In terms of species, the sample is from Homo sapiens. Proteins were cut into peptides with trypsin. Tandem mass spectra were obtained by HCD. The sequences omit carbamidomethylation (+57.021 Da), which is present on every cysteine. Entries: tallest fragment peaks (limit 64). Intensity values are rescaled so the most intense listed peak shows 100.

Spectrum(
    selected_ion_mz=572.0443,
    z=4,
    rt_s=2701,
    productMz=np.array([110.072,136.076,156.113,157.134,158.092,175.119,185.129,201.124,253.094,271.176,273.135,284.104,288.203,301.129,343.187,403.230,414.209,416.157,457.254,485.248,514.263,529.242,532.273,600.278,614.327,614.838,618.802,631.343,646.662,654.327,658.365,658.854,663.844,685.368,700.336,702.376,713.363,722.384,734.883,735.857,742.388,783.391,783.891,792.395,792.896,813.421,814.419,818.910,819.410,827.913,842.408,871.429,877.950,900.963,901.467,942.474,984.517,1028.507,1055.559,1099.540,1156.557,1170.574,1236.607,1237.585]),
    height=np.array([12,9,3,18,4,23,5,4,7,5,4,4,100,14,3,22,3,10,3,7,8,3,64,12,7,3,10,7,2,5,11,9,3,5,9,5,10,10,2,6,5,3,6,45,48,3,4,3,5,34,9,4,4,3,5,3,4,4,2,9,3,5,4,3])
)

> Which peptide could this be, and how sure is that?
1) AIYHDLEQSIRAADAVEDLR | 99%

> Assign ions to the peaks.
{"y2": 288.203, "y4": 532.273, "b14++ 13C": 792.896, "b14++": 792.395, "b15++": 827.913, "y1": 175.119, "y3": 403.230, "a2": 157.134, "internal YH": 301.129, "b5": 600.278, "imm H": 110.072, "y13++": 722.384, "b6": 713.363, "internal YHD": 416.157, "imm Y": 136.076, "b7": 842.408, "y4-H2O": 514.263, "y5": 631.343, "internal HD": 253.094, "b4": 485.248, "b2": 185.129, "b10": 1170.574, "a6": 685.368, "y2-NH3": 271.176, "y6": 702.376, "y16++ 13C": 901.467, "internal YH-CO": 273.135, "internal SI": 201.124, "y1-NH3": 158.092, "a4": 457.254, "internal IYHD": 529.242, "y11++": 614.838, "internal RAAD": 414.209, "b14-H2O++": 783.391, "y16++": 900.963, "b11++": 663.844, "b15-H2O++": 818.910, "y17+++": 646.662, "b13++": 734.883}